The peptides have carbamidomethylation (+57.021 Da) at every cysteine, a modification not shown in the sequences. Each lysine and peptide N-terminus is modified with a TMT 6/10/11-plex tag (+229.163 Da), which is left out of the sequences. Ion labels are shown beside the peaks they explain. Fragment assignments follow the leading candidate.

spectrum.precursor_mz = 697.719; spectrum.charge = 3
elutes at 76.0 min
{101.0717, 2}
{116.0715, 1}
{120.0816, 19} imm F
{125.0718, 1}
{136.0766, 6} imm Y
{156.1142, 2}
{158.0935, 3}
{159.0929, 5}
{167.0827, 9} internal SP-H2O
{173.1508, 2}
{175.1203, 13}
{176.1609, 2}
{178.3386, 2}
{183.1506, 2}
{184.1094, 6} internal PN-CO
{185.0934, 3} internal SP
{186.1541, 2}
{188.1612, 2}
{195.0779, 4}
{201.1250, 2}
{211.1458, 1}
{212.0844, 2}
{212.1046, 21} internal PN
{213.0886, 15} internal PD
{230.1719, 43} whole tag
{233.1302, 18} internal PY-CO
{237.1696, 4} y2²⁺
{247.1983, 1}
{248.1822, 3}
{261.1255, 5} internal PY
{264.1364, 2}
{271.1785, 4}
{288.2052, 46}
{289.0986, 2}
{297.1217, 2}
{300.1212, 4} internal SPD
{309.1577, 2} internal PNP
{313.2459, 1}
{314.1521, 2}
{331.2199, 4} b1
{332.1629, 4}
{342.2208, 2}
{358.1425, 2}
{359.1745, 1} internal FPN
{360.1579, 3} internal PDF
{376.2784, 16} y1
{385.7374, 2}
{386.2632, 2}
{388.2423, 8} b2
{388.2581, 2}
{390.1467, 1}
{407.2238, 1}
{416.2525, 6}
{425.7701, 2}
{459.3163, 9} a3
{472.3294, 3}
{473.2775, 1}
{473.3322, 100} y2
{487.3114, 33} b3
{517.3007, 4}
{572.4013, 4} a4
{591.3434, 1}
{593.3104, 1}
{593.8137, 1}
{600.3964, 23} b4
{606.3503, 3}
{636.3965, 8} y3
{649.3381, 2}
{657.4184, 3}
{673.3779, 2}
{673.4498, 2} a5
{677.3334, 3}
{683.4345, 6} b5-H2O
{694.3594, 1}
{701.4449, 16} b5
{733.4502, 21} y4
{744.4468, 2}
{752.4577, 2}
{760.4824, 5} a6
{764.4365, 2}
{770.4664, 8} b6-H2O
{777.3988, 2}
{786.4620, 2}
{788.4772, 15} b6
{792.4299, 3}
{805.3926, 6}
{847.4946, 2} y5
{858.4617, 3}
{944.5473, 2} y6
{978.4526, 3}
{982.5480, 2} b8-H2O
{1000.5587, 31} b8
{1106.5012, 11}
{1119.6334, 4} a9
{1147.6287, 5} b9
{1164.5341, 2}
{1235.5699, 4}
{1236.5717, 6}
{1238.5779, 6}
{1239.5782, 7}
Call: TGVITSPDFPNPYPK
ID confidence: 0.99
PTMs: only the fixed ones; Share of listed intensity explained: 68%; Bond coverage: 13 of 14; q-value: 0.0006; Residues whose order the peaks leave open: P7-D8

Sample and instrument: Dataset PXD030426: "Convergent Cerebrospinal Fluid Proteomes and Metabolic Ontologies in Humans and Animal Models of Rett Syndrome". Species in the dataset: Homo sapiens and Rattus norvegicus. Tissue lysed in 8 M urea Tris buffer with protease and phosphatase inhibitors, trypsin digested overnight, TMT labelled and pooled; analysed on Orbitrap Fusion Lumos. Proteins were subjected to digestion with trypsin. MS2 spectra: HCD, acquired on Orbitrap Fusion Lumos.